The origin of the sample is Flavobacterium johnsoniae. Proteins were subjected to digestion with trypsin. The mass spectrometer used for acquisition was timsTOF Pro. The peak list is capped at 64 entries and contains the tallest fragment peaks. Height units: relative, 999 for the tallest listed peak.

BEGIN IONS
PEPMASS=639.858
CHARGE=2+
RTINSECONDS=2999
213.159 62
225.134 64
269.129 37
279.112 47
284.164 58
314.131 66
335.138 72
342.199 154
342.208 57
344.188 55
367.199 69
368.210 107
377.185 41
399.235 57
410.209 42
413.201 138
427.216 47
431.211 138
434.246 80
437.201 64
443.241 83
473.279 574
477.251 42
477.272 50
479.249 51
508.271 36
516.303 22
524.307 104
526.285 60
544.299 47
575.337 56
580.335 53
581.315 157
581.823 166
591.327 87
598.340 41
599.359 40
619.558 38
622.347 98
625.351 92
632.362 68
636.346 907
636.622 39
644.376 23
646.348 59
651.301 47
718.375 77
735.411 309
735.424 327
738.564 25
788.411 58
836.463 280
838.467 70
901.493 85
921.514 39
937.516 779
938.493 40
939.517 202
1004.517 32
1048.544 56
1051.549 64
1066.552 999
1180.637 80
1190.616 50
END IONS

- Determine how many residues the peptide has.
  11 residues long.

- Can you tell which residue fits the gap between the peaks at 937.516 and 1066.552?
  They sit 129.036 apart, and that matches glutamate (E) (residue mass 129.043).

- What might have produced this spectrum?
  VLETTVYGLQR
ID confidence: 0.99

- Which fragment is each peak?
  b2 = 213.159, b3 = 342.199, y6++ = 368.210, y3-NH3 = 399.235, int(ETTV) = 431.211, b4 = 443.241, y4 = 473.279, a5 = 516.303, b5-H2O = 526.285, b5 = 544.299, y10-H2O++ = 581.315, b6-H2O = 625.351, y5 = 636.346, y6-NH3 = 718.375, y6 = 735.411, b7-H2O = 788.411, y7 = 836.463, y8 = 937.516, y9-H2O = 1048.544, y9 = 1066.552

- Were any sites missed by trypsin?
  There are none.

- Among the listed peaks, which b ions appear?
  b2, b3, b4 and b5.

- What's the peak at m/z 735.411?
  The m/z 735.411 peak is y6, meaning the last 6 residues (VYGLQR), charge 1+.

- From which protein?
  Histidine kinase-, DNA gyrase B-, and HSP90-like ATPase (Fjoh_3010, A5FFI5), residues 296 to 306.